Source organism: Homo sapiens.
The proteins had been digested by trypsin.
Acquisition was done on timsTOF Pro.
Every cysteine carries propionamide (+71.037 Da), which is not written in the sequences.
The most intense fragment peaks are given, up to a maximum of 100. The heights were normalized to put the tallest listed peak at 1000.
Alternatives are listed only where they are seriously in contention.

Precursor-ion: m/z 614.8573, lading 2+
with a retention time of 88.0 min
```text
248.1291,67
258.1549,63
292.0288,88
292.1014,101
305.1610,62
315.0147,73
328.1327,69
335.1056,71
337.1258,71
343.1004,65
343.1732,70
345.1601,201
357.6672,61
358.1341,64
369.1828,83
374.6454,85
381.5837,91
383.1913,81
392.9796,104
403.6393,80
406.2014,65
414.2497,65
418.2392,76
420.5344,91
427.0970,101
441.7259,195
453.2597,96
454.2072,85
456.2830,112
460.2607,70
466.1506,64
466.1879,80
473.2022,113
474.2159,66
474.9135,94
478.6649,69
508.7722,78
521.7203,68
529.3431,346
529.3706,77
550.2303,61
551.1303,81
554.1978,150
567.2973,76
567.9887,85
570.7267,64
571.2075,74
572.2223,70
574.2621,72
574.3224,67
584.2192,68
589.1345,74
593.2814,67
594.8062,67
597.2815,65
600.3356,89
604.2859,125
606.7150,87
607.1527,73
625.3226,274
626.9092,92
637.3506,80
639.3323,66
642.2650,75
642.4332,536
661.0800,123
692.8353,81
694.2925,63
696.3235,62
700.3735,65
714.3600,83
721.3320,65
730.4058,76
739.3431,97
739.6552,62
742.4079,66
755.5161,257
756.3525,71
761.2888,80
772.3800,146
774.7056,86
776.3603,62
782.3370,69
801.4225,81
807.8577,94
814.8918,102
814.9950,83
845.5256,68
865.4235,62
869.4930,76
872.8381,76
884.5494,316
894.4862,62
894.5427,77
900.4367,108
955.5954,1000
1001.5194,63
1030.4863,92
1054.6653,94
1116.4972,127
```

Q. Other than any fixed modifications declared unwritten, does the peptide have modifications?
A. No modifications to list.

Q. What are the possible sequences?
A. CVAEIIAGLIR [very strong]

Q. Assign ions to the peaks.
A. y5 (529.3431), y6 (642.4332), y7 (755.5161), y8 (884.5494), y9 (955.5954), y10 (1054.6653), b3 (345.1601), b6 (700.3735)

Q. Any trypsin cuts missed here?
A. Missed cleavages: none.